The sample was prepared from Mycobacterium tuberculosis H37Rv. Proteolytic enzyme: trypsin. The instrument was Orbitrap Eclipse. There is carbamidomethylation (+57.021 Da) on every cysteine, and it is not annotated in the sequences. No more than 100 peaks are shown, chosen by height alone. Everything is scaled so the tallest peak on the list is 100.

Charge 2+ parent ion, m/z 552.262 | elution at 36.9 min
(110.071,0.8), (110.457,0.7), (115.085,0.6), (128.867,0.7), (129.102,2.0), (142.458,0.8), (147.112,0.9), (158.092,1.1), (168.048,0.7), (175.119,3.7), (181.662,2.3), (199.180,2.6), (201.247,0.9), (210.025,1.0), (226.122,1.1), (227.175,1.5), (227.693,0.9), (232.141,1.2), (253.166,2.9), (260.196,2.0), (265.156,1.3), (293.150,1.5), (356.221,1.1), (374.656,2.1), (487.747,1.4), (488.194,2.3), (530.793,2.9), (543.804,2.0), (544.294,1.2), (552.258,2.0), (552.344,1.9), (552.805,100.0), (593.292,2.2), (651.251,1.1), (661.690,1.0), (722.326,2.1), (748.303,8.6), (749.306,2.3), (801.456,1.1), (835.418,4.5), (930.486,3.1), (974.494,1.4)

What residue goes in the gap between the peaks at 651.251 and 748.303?
The interval measures 97.052 and matches proline (P), residue mass 97.053.

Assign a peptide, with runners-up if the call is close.
1. ILEPSCGDGR (prob. 0.99)

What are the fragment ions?
748.303 is y7 | 175.119 is y1 | 199.180 is a2 | 749.306 is y7 13C | 374.656 is y7++ | 552.258 is precursor++ | 227.175 is b2 | 232.141 is y2 | 356.221 is b3 | 651.251 is y6 | 158.092 is y1-NH3